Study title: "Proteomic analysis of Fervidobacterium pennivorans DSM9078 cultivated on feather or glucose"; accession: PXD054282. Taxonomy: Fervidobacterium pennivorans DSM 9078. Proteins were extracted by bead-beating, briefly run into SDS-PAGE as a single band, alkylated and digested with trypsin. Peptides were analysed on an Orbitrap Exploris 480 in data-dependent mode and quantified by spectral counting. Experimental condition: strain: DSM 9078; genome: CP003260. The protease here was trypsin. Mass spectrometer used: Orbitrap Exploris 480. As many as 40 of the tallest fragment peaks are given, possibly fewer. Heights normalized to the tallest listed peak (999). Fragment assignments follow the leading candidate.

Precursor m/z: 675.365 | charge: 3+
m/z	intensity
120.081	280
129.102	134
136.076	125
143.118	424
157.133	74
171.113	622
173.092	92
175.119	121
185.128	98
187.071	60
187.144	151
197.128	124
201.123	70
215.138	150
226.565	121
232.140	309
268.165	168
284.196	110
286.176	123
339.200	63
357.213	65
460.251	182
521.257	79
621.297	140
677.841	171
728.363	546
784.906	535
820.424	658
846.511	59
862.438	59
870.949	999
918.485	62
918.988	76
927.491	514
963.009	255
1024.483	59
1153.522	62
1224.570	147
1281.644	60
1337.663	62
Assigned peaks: [(870.95, "y15^2"), (820.42, "y14^2"), (171.11, "b2"), (728.36, "y12^2"), (784.91, "y13^2"), (927.49, "y16^2"), (143.12, "a2"), (232.14, "y2"), (120.08, "immonium F"), (963.01, "y17^2"), (460.25, "y4"), (677.84, "y11^2"), (268.17, "int ALT-H2O"), (187.14, "int LT-CO"), (215.14, "int LT"), (1224.57, "y10-NH3"), (621.30, "y10^2"), (136.08, "immonium Y"), (197.13, "int LT-H2O"), (286.18, "int ALT"), (175.12, "y1"), (284.20, "b3"), (185.13, "int AL"), (173.09, "int TA"), (521.26, "y8^2"), (918.99, "y16-H2O^2 13C"), (157.13, "int AL-CO"), (357.21, "int ALTA"), (1153.52, "y9-NH3"), (918.49, "y16-H2O^2"), (187.07, "int EG"), (862.44, "y15-NH3^2"), (1024.48, "y8-NH3")]
Likeliest peptide: VALTALTIAEYFRDVEGR, probability 0.99
Modified residues: none
Calculated monoisotopic mass: 2023.0738 Da
Share of listed intensity explained: 93%
Backbone bonds with an ion: 12 of 17
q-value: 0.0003
Protein's organism: Fervidobacterium pennivorans
Observed mass: 2023.073 Da
Order not fixed by the main ion series: A9-E10, Y11-D14, V15-E16